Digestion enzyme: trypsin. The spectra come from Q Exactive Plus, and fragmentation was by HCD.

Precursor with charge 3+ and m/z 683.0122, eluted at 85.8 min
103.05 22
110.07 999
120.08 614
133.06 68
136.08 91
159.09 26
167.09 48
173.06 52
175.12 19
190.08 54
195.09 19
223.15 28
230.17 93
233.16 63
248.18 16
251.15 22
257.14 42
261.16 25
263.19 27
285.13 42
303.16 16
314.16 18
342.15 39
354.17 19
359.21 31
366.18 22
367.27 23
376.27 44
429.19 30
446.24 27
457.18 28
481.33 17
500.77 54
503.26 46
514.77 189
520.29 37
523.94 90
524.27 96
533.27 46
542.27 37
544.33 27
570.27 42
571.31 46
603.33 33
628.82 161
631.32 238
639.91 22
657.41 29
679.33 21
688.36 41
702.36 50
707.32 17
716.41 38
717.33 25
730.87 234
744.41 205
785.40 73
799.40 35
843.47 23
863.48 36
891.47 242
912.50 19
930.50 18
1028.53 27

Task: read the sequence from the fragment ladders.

The precursor appears at m/z 683.0122 with charge 3+; its neutral mass is 2046.015 Da.

Starting from water plus a proton (19.018), the y series reads from the C-terminus:
y1 133.06: +114.04 = N
y2 190.08: +57.02 = G
y3 303.16: +113.08 = L/I
Step from the last y ion to MH+: 1743.86 = a stretch of undetermined residues

b ladder, starting at 1.007 for a proton, read from the N-terminus:
b1 359.21: +358.20 = E with the terminal +229.16
b2 446.24: +87.03 = S
b3 503.26: +57.02 = G
b4 631.32: +128.06 = Q
b5 744.41: +113.09 = L/I
b6 891.47: +147.06 = F
b7 1028.53: +137.06 = H

From b 1028.53, y 303.16 and the neutral mass: 716.34 = a stretch of undetermined residues

Together the steps give [+229.1629]-ESGQLFH(716.34 Da)LGN, with each open stretch written as its mass. Any L could be I.

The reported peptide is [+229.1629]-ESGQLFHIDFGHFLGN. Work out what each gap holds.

716.34: IDFGHF, 716.328 by calculation
The whole peptide comes to 2046.016 Da, against 2046.015 measured.

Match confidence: 0.99
Matched peaks: 110.07 (imm H) | 120.08 (imm F) | 891.47 (b6) | 631.32 (b4) | 730.87 (b11^2) | 744.41 (b5) | 514.77 (b7^2) | 628.82 (b9^2) | 230.17 (whole tag) | 133.06 (y1) | 233.16 (internal-LF-CO) | 190.08 (y2) | 173.06 (y2-NH3) | 702.36 (b10^2) | 167.09 (internal-GH-CO) | 571.31 (b8^2) | 503.26 (b3) | 257.14 (internal-FH-CO) | 285.13 (internal-FH) | 570.27 (y5-NH3) | 342.15 (internal-FGH) | 716.41 (a5) | 863.48 (a6) | 799.40 (b12^2) | 603.33 (a4) | 359.21 (b1) | 223.15 (internal-HI-CO) | 457.18 (internal-DFGH) | 1028.53 (b7) | 446.24 (b2) | 261.16 (internal-LF) | 251.15 (internal-HI) | 366.18 (internal-HID) | 195.09 (internal-GH) | 303.16 (y3)